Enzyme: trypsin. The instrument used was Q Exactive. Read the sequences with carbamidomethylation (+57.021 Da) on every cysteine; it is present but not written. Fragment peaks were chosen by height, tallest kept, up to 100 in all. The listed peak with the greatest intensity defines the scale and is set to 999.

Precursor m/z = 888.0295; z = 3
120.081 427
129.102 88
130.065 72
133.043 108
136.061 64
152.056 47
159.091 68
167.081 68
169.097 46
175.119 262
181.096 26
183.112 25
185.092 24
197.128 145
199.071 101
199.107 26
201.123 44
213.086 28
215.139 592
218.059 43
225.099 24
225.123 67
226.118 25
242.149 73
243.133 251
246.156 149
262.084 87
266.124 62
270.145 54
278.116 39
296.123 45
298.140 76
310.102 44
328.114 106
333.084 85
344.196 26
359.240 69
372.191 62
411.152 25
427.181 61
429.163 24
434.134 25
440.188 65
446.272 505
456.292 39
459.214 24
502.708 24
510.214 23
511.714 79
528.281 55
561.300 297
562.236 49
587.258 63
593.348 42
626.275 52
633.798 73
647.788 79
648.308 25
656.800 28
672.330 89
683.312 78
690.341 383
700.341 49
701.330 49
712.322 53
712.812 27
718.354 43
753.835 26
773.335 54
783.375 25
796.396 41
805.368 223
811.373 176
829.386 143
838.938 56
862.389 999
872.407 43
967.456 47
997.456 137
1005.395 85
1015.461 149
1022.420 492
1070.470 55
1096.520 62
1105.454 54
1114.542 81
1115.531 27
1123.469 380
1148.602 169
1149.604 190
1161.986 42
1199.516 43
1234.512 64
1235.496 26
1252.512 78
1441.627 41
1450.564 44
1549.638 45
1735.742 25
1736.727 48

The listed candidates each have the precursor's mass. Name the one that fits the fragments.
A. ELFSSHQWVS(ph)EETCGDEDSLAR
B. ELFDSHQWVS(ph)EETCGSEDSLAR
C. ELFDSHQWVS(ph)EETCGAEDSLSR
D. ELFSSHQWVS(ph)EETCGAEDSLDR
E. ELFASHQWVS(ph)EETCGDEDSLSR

Answer: A
Matched b and y ions: 17 for A, 7 for B, 2 for C, 13 for D and 2 for E.

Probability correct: 0.99
Assignments:
- imm. F, 120.081
- imm. C(cam), 133.043
- imm. W, 159.091
- y1, 175.119
- int. SL-H2O, 183.112
- int. SL, 201.123
- a2, 215.139
- int. CG, 218.059
- int. SH, 225.099
- b2-H2O, 225.123
- b2, 243.133
- y2, 246.156
- int. TC, 262.084
- int. HQ, 266.124
- int. CGD, 333.084
- y3, 359.240
- b3-H2O, 372.191
- int. TCGD, 434.134
- int. SSHQ, 440.188
- y4, 446.272
- y9-H2O^2, 502.708
- y9^2, 511.714
- y5, 561.300
- y10^2, 562.236
- b11-H3PO4^2, 656.800
- y6-H2O, 672.330
- b6-H2O, 683.312
- y6, 690.341
- b6, 701.330
- y7, 805.368
- b7-H2O, 811.373
- b7, 829.386
- y8, 862.389
- b8-H2O, 997.456
- y9-NH3, 1005.395
- b8, 1015.461
- y9, 1022.420
- b9-H2O, 1096.520
- y10-H2O, 1105.454
- y10, 1123.469
- y11, 1252.512
- b12-H3PO4, 1441.627
- y13-H3PO4, 1450.564
- y14-H3PO4, 1549.638